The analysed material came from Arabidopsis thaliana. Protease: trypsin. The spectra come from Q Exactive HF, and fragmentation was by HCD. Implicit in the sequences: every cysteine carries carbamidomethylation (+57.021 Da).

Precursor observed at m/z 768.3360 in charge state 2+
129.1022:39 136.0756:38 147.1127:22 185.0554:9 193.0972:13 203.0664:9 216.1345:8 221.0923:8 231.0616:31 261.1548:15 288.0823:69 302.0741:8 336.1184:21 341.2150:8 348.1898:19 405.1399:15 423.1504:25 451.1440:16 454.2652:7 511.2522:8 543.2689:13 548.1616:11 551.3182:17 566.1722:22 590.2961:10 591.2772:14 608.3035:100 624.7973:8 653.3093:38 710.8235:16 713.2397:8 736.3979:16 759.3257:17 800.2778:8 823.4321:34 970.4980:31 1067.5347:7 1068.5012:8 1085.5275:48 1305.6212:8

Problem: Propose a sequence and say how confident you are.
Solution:
1. DDGYDFSKPYSNK (0.99)

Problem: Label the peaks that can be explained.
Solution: 129.1022 [y1-H2O]; 136.0756 [imm. Y]; 147.1127 [y1]; 193.0972 [int. GY-CO]; 203.0664 [a2]; 216.1345 [int. SK]; 221.0923 [int. GY]; 231.0616 [b2]; 261.1548 [y2]; 288.0823 [b3]; 336.1184 [int. DGY]; 348.1898 [y3]; 423.1504 [a4]; 451.1440 [b4]; 511.2522 [y4]; 543.2689 [y9²⁺]; 548.1616 [b5-H2O]; 566.1722 [b5]; 590.2961 [y5-H2O]; 591.2772 [y5-NH3]; 608.3035 [y5]; 624.7973 [y10²⁺]; 653.3093 [y11²⁺]; 710.8235 [y12²⁺]; 713.2397 [b6]; 736.3979 [y6]; 759.3257 [precursor-H2O²⁺]; 800.2778 [b7]; 823.4321 [y7]; 970.4980 [y8]; 1068.5012 [y9-NH3]; 1085.5275 [y9]; 1305.6212 [y11]